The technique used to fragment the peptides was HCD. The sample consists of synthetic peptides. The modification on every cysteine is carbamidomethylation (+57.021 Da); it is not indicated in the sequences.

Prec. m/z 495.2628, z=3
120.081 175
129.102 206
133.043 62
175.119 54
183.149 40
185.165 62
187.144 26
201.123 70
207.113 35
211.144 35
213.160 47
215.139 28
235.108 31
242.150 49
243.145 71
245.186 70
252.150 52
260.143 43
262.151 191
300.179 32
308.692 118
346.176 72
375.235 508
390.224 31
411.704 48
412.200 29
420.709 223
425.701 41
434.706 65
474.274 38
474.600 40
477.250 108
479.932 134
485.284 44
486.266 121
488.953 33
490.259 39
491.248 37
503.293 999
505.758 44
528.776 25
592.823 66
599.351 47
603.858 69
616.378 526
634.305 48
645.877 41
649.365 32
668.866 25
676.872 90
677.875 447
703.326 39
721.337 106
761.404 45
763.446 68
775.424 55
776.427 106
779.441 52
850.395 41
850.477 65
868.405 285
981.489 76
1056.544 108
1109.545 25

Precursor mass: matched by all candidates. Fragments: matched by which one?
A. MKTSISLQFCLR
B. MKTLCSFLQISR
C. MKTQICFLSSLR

MKTLCSFLQISR, option B. Matched b and y ions by option: 3 for A, 20 for B and 5 for C.

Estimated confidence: near certain
Peak identities:
y1+ +R: 175.12
y2+ +S: 262.15
y3+ +I: 375.24
y4+ +Q: 503.29
y4++: 252.15
y5+ +L: 616.38
y5++: 308.69
y6+ +F: 763.45
y7+ +S: 850.48
y8++ +C: 505.76
y11++ +KTL: 676.87
b2+ +MK: 260.14
b4+ +TL: 474.27
b5+ +C: 634.31
b6+ +S: 721.34
b7+ +F: 868.41
b7++: 434.71
b8+ +L: 981.49
b8++: 491.25
b9+ +Q: 1109.55
y4-H2O+: 485.28
y4-NH3+: 486.27
y4-H2O++: 243.15
y5-NH3+: 599.35
y5-NH3++: 300.18
b6-H2O+: 703.33
b7-H2O+: 850.40
b7-H2O++: 425.70
internal TL-CO: 187.14
internal IS: 201.12
internal SF-CO: 207.11
internal TL: 215.14
internal SF: 235.11
internal LQ: 242.15
imm. F: 120.08
imm. C(cam): 133.04